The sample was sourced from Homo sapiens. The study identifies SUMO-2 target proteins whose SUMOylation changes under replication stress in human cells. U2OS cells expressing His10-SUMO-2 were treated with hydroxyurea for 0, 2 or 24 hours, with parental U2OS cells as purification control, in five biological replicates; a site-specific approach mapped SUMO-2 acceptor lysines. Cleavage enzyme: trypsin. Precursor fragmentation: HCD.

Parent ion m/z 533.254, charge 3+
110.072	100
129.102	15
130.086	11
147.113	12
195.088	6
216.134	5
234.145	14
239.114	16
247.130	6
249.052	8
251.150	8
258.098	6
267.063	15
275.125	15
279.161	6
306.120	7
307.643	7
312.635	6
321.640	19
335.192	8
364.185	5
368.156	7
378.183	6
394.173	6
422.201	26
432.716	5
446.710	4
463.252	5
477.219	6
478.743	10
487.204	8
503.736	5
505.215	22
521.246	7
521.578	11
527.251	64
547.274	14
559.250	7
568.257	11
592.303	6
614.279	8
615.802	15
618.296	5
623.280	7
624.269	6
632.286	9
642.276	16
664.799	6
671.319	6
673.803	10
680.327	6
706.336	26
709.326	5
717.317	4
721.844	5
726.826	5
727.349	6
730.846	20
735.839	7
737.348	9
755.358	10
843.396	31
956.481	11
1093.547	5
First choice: HTEHHLHNEQTSK (confidence 99%)
Mods: none
Chemical formula: C66H100N24O23
Monoisotopic mass: 1596.7393 Da
Matched intensity: 83%
Protein match: AT-rich interactive domain-containing protein 5B (ARID5B, Q14865)
Taxon: Homo sapiens
Order not shown by the fragments: none
Assignments: 110.072 is imm H; 129.102 is y1-H2O; 130.086 is y1-NH3; 147.113 is y1; 216.134 is y2-H2O; 234.145 is y2; 239.114 is b2; 247.130 is int(HH-CO); 251.150 is int(HL); 275.125 is int(HH); 312.635 is b5-H2O^2; 321.640 is b5^2; 335.192 is y3; 368.156 is b3; 378.183 is b6^2; 422.201 is y7^2; 446.710 is b7^2; 463.252 is y4; 477.219 is a4; 478.743 is y8^2; 487.204 is b4-H2O; 503.736 is b8^2; 505.215 is b4; 527.251 is prec-H2O^3; 547.274 is y9^2; 559.250 is b9-H2O^2; 568.257 is b9^2; 614.279 is a5; 615.802 is y10^2; 623.280 is b10-H2O^2; 624.269 is b5-H2O; 632.286 is b10^2; 642.276 is b5; 671.319 is y11-H2O^2; 673.803 is b11-H2O^2; 680.327 is y11^2; 706.336 is y6; 717.317 is b12-H2O^2; 721.844 is y12-H2O^2; 730.846 is y12^2; 737.348 is b6-H2O; 755.358 is b6; 843.396 is y7; 956.481 is y8; 1093.547 is y9